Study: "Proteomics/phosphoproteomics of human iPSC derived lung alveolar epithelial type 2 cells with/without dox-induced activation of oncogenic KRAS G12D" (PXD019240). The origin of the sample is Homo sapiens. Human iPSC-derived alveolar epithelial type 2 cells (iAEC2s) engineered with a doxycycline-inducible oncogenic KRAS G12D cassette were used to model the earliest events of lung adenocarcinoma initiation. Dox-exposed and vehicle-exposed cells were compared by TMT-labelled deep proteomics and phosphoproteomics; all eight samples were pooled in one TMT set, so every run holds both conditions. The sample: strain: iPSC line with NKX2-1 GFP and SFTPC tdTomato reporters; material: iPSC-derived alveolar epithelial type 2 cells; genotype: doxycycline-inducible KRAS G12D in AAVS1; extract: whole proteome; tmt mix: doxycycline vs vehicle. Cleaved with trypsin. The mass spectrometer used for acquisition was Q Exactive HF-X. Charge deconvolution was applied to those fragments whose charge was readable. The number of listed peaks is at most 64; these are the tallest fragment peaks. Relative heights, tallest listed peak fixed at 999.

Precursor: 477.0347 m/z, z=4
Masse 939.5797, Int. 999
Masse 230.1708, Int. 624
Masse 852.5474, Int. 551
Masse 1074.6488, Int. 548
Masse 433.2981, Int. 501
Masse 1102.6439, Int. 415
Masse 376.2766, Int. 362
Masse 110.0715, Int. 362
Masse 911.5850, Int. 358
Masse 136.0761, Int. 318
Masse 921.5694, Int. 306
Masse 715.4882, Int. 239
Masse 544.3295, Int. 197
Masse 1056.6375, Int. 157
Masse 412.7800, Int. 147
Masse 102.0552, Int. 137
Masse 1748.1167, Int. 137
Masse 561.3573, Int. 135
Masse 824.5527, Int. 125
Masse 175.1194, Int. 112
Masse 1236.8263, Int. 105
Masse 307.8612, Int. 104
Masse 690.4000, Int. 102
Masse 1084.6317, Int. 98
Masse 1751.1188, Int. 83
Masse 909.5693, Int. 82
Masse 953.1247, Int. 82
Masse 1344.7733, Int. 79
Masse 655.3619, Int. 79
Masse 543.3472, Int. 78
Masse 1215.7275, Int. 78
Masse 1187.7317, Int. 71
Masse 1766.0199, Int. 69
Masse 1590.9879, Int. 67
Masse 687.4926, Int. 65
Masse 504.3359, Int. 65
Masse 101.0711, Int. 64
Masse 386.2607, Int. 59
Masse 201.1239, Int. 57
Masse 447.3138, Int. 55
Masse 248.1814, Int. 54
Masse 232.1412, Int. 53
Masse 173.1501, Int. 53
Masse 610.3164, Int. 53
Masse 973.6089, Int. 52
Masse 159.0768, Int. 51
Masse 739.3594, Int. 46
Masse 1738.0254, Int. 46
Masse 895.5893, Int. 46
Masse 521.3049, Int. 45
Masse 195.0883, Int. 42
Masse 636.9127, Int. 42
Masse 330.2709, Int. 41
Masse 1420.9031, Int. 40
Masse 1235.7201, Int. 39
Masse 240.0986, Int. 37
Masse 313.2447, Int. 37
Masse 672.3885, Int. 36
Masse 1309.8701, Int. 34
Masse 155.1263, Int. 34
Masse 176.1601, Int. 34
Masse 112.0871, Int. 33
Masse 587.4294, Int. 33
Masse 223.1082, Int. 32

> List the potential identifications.
1. [TMT6plex]-K[TMT6plex]QHSYIEQGK[TMT6plex]: 99%

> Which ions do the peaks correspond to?
376.2766: y1, 433.2981: y2, 561.3573: y3, 690.4000: y4, 587.4294: b1, 715.4882: b2, 852.5474: b3, 939.5797: b4, 1102.6439: b5, 1215.7275: b6, 1344.7733: b7, 543.3472: y3-H2O, 544.3295: y3-NH3, 672.3885: y4-H2O, 921.5694: b4-H2O, 1084.6317: b5-H2O, 687.4926: a2, 824.5527: a3, 911.5850: a4, 1074.6488: a5, 1187.7317: a6, 101.0711: immonium Q, 102.0552: immonium E, 110.0715: immonium H, 136.0761: immonium Y, 230.1708: whole tag